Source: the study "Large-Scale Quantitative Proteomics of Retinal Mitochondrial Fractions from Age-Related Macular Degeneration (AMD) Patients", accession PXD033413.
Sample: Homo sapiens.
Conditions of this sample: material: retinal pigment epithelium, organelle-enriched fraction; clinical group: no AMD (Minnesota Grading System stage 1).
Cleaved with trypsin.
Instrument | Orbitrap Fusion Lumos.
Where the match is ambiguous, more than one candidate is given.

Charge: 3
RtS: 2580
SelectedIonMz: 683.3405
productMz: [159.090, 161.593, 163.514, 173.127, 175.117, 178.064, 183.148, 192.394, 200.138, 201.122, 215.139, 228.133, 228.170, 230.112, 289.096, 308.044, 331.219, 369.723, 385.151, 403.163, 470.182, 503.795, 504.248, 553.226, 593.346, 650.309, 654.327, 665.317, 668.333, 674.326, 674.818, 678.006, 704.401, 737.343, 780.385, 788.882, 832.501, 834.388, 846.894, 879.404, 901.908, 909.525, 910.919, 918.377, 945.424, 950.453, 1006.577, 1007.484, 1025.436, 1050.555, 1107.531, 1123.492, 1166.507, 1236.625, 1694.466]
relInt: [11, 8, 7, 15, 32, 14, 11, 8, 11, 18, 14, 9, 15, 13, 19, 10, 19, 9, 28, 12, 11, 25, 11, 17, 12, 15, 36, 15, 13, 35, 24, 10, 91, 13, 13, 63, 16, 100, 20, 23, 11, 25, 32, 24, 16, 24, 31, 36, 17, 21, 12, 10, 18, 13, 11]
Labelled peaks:
y1+	175.117
b2+	228.170
y17+++	650.309
y12-NH3++	674.326
y6+	704.401
y14-NH3++	780.385
y14++	788.882
y7+	832.501
y16-H2O++	901.908
y16++	910.919
y9+	1050.555
y11+	1236.625
Leading candidate: VKEDPDQGESMKPLTFAR, strong, 90%
Backbone bonds with an ion: 8 of 17
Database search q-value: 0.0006
Measured neutral mass: 2047.000 Da